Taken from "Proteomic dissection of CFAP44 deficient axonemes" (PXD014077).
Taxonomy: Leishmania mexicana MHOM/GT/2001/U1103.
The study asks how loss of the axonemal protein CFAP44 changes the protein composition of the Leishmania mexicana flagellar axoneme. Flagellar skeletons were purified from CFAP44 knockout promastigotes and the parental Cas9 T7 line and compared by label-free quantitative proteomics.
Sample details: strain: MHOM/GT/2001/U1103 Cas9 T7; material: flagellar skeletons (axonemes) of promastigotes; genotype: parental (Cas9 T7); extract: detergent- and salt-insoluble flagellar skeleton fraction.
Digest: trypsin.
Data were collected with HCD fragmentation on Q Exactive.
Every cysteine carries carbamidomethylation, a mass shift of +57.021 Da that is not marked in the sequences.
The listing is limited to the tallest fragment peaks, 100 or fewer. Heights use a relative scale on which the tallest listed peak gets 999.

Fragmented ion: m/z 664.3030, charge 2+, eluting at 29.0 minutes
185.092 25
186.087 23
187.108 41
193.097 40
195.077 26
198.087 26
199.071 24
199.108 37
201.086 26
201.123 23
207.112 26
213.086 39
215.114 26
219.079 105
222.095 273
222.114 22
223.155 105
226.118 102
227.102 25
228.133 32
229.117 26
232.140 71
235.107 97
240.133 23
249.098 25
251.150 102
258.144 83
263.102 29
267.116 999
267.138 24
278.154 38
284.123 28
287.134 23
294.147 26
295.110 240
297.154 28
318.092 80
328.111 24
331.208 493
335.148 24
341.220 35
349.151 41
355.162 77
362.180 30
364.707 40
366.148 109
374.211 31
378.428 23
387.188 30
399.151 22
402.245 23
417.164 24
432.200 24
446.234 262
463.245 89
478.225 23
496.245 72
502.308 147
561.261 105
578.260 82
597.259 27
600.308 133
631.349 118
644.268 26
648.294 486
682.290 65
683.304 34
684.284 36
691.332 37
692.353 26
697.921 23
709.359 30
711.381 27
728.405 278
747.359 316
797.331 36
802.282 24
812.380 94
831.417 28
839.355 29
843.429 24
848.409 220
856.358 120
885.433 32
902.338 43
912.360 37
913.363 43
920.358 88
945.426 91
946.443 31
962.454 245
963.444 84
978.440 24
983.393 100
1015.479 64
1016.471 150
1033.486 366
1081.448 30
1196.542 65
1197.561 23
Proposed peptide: MYANTVSDDVGR
Est. probability: 99%
Modifications: none
Molecular formula: C54H86N16O21S
Theoretical neutral mass: 1326.5874 Da
Precursor error: +3.0 ppm
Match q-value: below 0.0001
Species: Leishmania mexicana
Order taken from the database: G11-R12
Peak labels: int(AN) at 186.087, int(VS) at 187.108, int(TV) at 201.123, int(YA-CO) at 207.112, y2-NH3 at 215.114, y2 at 232.140, int(YA) at 235.107, a2 at 267.116, int(ANT) at 287.134, b2 at 295.110, int(SDD) at 318.092, y3 at 331.208, int(YAN) at 349.151, b3 at 366.148, int(VSDD) at 417.164, y4 at 446.234, y5 at 561.261, y6 at 648.294, y7 at 747.359, y8 at 848.409, y9-NH3 at 945.426, y9 at 962.454, y10-H2O at 1015.479, y10-NH3 at 1016.471, y10 at 1033.486, y11 at 1196.542